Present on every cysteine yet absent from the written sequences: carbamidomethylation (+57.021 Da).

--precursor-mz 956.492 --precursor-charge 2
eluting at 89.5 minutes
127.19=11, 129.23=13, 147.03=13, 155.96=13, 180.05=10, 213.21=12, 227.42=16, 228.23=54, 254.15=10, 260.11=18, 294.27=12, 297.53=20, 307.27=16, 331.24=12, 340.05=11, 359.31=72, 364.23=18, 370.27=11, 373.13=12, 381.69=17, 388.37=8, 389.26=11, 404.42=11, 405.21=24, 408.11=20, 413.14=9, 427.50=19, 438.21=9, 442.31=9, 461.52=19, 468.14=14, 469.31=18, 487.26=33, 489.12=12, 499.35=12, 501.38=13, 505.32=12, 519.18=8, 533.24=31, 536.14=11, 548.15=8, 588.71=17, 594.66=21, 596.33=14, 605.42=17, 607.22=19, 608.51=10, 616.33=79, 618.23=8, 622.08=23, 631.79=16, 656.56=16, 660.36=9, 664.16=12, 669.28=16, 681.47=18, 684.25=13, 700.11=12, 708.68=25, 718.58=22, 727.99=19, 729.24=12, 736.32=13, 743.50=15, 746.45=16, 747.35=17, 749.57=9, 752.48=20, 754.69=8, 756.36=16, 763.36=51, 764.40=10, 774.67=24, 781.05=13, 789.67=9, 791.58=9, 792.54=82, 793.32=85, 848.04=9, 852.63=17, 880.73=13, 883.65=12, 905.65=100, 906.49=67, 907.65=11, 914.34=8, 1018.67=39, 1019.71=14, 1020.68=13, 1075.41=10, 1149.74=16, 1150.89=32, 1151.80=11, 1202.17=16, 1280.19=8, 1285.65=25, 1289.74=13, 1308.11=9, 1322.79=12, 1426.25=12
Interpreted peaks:
y2 +FK 294.27
y6 596.33
y8 +PV 792.54
y9 +L 905.65
y10 +I 1018.67
y11 +M 1149.74
b2 +[+43.0058]-LA 228.23
b3 +M 359.31
b4 +Q 487.26
b5 +E 616.33
b6 +F 763.36
y3-NH3 364.23
b4-H2O 469.31
b6-NH3 746.45
a3 331.24
a1 or y1-H2O 129.23
b6 13C 764.40
y9 13C 906.49
y10 13C 1019.71
Candidates:
  [+43.0058]-LAMQEFMILPVGASSFK (0.90)
PTMs: carbamylation on the N-terminus | Calculated mass: 1910.9634 Da | Bond coverage: 10 of 16 | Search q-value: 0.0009 | Protein match: Beta-enolase (ENO3, P13929) | Measured neutral mass: 1910.969 Da | Order taken from the database: L1-A2, P10-V11, G12-S15, F16-K17

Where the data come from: Organism(s): Homo sapiens. Sample conditions: material: vastus lateralis muscle; clinical group: healthy, physically active; treatment: daily deuterium oxide (D2O) intake; time: day 8 of D2O intake. Enzyme: trypsin. Recorded with HCD fragmentation (instrument: Q Exactive HF). Fragment m/z values are accurate only to about 0.5.